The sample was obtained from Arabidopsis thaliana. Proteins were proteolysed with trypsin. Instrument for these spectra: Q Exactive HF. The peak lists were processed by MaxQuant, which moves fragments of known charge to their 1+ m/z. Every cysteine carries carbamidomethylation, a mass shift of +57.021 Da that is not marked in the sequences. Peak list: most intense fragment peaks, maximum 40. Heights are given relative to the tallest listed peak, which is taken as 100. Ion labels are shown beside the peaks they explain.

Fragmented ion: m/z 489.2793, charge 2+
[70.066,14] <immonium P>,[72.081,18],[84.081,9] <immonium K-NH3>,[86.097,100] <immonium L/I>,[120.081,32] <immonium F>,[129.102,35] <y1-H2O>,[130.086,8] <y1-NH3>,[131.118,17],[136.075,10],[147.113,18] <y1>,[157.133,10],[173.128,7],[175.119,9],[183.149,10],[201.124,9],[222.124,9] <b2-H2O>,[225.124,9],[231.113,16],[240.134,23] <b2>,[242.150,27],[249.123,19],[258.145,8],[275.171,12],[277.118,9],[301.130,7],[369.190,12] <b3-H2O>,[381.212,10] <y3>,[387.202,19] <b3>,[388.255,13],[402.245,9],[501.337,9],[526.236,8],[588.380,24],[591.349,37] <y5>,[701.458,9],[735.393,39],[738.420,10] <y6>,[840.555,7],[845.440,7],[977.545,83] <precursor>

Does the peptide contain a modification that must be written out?
Yes, record cyclisation to pyroglutamate on the N-terminus.

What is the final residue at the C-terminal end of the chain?
Lysine, written K.

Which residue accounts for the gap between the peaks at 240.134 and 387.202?
gap=147.068; residue=phenylalanine (F); residue mass=147.068

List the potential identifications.
[Gln->pyro-Glu]-QKFPLSFK
Probability: 90%

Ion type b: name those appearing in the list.
b2 and b3.

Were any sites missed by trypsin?
Missed cleavages: 1; C-terminal to K2.

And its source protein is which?
Acetolactate synthase, chloroplastic (ALS, P17597), residues 449 to 456 (not unique: other genes encoding it, 3).